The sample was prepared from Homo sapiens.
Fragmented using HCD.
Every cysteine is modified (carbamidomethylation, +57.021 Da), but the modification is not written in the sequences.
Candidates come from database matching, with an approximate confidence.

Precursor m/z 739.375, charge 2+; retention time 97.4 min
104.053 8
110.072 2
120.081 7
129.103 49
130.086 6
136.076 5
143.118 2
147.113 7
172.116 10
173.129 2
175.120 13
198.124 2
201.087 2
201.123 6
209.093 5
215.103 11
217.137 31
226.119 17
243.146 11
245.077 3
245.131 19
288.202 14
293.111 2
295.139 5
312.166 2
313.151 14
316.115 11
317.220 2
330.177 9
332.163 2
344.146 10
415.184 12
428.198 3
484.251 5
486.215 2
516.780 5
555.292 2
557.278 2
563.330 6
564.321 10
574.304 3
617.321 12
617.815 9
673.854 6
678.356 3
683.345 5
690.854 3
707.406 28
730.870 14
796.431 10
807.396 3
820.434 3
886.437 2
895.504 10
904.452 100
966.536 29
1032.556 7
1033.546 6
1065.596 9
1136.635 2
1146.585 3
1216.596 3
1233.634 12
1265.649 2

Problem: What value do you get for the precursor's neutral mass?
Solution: M = (m/z − 1.00728) × 2 = 1476.735 Da.

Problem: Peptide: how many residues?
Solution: 12 residues.

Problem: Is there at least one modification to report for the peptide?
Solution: Yes. On the peptide: deamidation on Q7.

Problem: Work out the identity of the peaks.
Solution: y1+ = 175.120 | y2+ = 288.202 | y4+ = 563.330 | y5+ = 678.356 | y6+ = 807.396 | y7+ = 904.452 | y8+ = 1032.556 | y8++ = 516.780 | y9+ = 1146.585 | y10+ = 1233.634 | y10++ = 617.321 | y11++ = 673.854 | b2+ = 245.131 | b3+ = 332.163 | b5+ = 574.304 | y7-H2O+ = 886.437 | y10-NH3+ = 1216.596 | b4-H2O+ = 428.198 | b5-NH3+ = 557.278 | a2+ = 217.137 | prec-NH3++ = 730.870 | internal-LS-CO = 173.129 | internal-LS = 201.123 | internal-NK = 243.146 | internal-Q(+0.98)D = 245.077 | internal-SNK-H2O = 312.166 | internal-SNK = 330.177 | imm. M = 104.053 | imm. F = 120.081

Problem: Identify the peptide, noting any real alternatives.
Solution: MLSNKPQ(+0.98)DFQIR
Confidence in the match: 0.95
Alternative assignments: nothing close